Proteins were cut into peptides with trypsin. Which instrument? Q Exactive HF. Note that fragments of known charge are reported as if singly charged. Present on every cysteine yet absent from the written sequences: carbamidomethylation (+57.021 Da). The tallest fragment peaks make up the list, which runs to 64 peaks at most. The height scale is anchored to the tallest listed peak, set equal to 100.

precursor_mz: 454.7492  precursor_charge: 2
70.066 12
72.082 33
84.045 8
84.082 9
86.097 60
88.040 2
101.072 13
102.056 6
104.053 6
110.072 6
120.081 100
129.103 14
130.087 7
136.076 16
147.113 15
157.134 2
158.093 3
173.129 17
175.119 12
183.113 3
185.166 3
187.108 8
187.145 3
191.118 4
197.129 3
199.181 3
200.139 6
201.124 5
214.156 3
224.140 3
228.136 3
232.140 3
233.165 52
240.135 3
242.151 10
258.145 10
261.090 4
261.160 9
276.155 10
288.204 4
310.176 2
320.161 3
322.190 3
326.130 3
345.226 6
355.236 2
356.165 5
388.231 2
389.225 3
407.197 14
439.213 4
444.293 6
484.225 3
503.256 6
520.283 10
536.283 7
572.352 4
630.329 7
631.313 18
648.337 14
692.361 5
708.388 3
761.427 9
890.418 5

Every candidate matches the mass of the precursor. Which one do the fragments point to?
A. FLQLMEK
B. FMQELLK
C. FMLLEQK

Answer: A, FLQLMEK. Matched b and y fragment ions: 8 for A, 2 for B and 2 for C.

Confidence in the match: 99%
Peak assignments: 84.05 = imm. E-18, 84.08 = imm. K-17, 86.10 = imm. L/I, 101.07 = imm. Q, 102.06 = imm. E, 104.05 = imm. M, 120.08 = imm. F, 129.10 = y1-18, 130.09 = y1-17, 147.11 = y1, 214.16 = int LQ-28, 233.17 = a2, 242.15 = int LQ, 258.15 = y2-18, 261.09 = int ME, 261.16 = b2, 276.16 = y2, 355.24 = int LQL, 389.23 = b3, 407.20 = y3, 503.26 = y4-17, 520.28 = y4, 630.33 = y5-18, 631.31 = y5-17, 648.34 = y5, 761.43 = y6